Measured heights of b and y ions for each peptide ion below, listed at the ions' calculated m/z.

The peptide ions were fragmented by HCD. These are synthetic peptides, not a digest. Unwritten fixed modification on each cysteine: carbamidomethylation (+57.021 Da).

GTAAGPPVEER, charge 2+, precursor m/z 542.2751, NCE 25
783.400 ... 100 y7
726.378 ... 91 y6
363.693 ... 51 y6²⁺
854.437 ... 33 y8
301.151 ... 23 b4
463.241 ... 19 y9²⁺
358.172 ... 18 b5
392.203 ... 18 y7²⁺
629.325 ... 14 y5
230.114 ... 11 b3
427.722 ... 10 y8²⁺
925.474 ... 10 y9
159.076 ... 5 b2
304.162 ... 4 y2
433.204 ... 3 y3
175.119 ... 2 y1
513.764 ... 2 y10²⁺

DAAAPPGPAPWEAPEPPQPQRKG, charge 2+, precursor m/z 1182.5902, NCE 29
1018.521 ... 100 y19²⁺
907.511 ... 11 y8
258.108 ... 5 b3
969.995 ... 5 y18²⁺
1054.040 ... 5 y20²⁺
921.468 ... 4 y17²⁺
1133.606 ... 4 y10
329.146 ... 3 b4
585.347 ... 3 y5
1125.077 ... 3 y22²⁺
1204.643 ... 3 y11
426.198 ... 2 b5
892.958 ... 2 y16²⁺
187.071 ... 1 b2
748.362 ... 1 b9
808.913 ... 1 y14²⁺

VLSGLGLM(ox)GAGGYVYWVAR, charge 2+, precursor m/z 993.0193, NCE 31
1198.600 ... 100 y11
1070.542 ... 84 y9
1345.636 ... 33 y12
1515.741 ... 32 y14
694.367 ... 27 y5
531.304 ... 23 y4
175.119 ... 22 y1
1141.579 ... 22 y10
246.156 ... 21 y2
1013.520 ... 21 y8
345.224 ... 18 y3
793.436 ... 18 y6
213.160 ... 16 b2
357.213 ... 16 b4
956.499 ... 12 y7
1458.720 ... 10 y13
527.319 ... 9 b6
640.403 ... 5 b7
673.322 ... 4 y12²⁺
1772.879 ... 4 y17
943.485 ... 3 y18²⁺

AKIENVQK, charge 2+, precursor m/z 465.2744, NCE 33
730.409 ... 100 y6
617.325 ... 48 y5
200.139 ... 42 b2
275.171 ... 28 y2
429.756 ... 26 y7²⁺
488.283 ... 26 y4
147.113 ... 23 y1
374.240 ... 15 y3
313.223 ... 14 b3
556.309 ... 8 b5
655.377 ... 7 b6
442.266 ... 4 b4
858.504 ... 3 y7
783.436 ... 2 b7

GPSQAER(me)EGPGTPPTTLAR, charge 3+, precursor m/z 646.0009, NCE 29
378.224 ... 100 y7²⁺
755.441 ... 77 y7
658.388 ... 37 y6
783.915 ... 37 y15²⁺
891.461 ... 37 y17²⁺
1181.555 ... 28 b12
748.397 ... 16 y14²⁺
591.281 ... 15 b12²⁺
847.945 ... 15 y16²⁺
155.081 ... 13 b2
926.433 ... 13 b9
329.698 ... 8 y6²⁺
242.114 ... 7 b3
683.875 ... 7 y13²⁺
869.411 ... 7 b8
913.510 ... 7 y9
370.172 ... 5 b4
505.785 ... 5 y10²⁺
561.336 ... 5 y5
540.757 ... 4 b11²⁺
856.489 ... 4 y8
1010.563 ... 4 y10
1080.507 ... 4 b11
639.807 ... 3 b13²⁺
428.748 ... 2 y8²⁺
441.209 ... 2 b5
460.288 ... 2 y4
463.720 ... 2 b9²⁺
512.246 ... 2 b10²⁺
1067.584 ... 2 y11
435.209 ... 1 b8²⁺
740.369 ... 1 b7

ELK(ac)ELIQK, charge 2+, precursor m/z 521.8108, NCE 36
630.382 ... 100 y5
800.488 ... 99 y6
275.171 ... 97 y2
413.239 ... 97 b3
147.113 ... 91 y1
388.255 ... 83 y3
243.134 ... 69 b2
501.340 ... 68 y4
400.747 ... 23 y6²⁺
655.366 ... 12 b5
542.282 ... 10 b4
457.289 ... 5 y7²⁺

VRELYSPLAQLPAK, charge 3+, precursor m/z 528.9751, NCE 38
315.203 ... 100 y3
748.399 ... 50 b6
627.382 ... 47 y6
498.303 ... 33 b4
661.367 ... 30 b5
428.287 ... 23 y4
740.466 ... 20 y7
147.113 ... 16 y1
385.219 ... 14 b3
419.263 ... 13 y8²⁺
218.150 ... 11 y2
837.519 ... 11 y8
423.229 ... 9 b7²⁺
556.345 ... 8 y5
374.703 ... 6 b6²⁺
256.177 ... 5 b2
958.536 ... 3 b8
314.195 ... 2 y6²⁺

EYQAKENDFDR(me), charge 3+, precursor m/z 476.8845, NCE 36
189.135 ... 100 y1
809.342 ... 84 y6
451.230 ... 74 y3
680.300 ... 56 y5
304.162 ... 45 y2
566.257 ... 35 y4
469.222 ... 30 y7²⁺
937.437 ... 17 y7
1008.474 ... 10 y8
504.741 ... 5 y8²⁺
226.119 ... 4 y3²⁺

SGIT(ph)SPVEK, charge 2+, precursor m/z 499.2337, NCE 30
559.309 ... 100 y5
147.113 ... 89 y1
472.277 ... 87 y4
258.145 ... 59 b3
740.323 ... 44 y6
427.207 ... 42 y7²⁺
276.155 ... 39 y2
145.061 ... 30 b2
455.718 ... 27 y8²⁺
910.428 ... 10 y8
375.224 ... 7 y3

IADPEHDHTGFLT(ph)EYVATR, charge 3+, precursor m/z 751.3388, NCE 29
976.931 ... 100 y16²⁺
609.336 ... 70 y5
185.128 ... 62 b2
300.155 ... 49 b3
446.272 ... 46 y4
610.770 ... 43 b11²⁺
347.204 ... 42 y3
738.378 ... 42 y6
1034.444 ... 24 y17²⁺
1069.963 ... 19 y18²⁺